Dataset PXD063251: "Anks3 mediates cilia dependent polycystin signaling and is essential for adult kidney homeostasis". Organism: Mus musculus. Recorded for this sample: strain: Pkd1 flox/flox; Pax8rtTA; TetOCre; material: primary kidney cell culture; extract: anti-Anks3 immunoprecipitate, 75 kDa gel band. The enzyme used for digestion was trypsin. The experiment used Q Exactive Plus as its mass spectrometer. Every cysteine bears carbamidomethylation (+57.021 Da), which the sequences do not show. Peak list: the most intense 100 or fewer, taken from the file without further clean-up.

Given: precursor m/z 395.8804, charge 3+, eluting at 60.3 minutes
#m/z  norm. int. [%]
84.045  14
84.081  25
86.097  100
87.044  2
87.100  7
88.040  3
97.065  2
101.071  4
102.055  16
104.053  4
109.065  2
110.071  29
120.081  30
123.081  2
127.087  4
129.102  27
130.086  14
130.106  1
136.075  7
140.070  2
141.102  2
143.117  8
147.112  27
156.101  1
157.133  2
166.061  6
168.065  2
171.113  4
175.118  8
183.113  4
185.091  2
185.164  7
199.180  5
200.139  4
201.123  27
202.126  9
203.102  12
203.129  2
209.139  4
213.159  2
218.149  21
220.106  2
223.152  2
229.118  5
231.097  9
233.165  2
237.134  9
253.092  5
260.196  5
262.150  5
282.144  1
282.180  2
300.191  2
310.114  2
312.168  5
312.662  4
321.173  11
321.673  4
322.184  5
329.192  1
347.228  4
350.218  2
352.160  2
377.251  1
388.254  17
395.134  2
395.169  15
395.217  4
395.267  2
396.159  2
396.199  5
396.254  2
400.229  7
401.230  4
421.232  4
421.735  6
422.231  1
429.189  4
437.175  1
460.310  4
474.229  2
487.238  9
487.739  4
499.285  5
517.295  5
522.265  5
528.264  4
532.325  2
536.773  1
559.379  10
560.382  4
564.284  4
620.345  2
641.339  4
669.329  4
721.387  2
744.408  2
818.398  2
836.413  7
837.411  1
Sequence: IVHDGFEGLAK [99%]
Modifications: none; Monoisotopic mass: 1184.6190 Da; Error: +0.3 ppm; Bonds covered: 9 of 10; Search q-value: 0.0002; Protein's organism: Mus musculus; Observed mass: 1184.619 Da; Peptide ends: one end was not made by the enzyme; Order not fixed by the main ion series: G8-L9
Assignments: Imm-E-18 84.045, Imm-K-17 84.081, Imm-L/I 86.097, Imm-L/I isotope 87.100, Imm-D 88.040, Imm-E 102.055, Imm-H 110.071, Imm-F 120.081, y1-18 129.102, y1-17 130.086, y1-18 isotope 130.106, internal-GL-28 143.117, y1 147.112, internal-GL 171.113, a2 185.164, y2-18 200.139, y2-17 201.123, y2-17 isotope 202.126, y2-17 2nd isotope 203.129, internal-VH-28 209.139, b2 213.159, y2 218.149, internal-VH 237.134, internal-HD 253.092, internal-HDG 310.114, b3 350.218, internal-VHD 352.160, y4 388.254, y9^2 487.238, y9^2 isotope 487.739, y5-18 499.285, y5 517.295, b5 522.265, y10-17^2 528.264, y10^2 536.773, a6 641.339, b6 669.329, y7 721.387, y8-18 818.398, y8 836.413, y8 isotope 837.411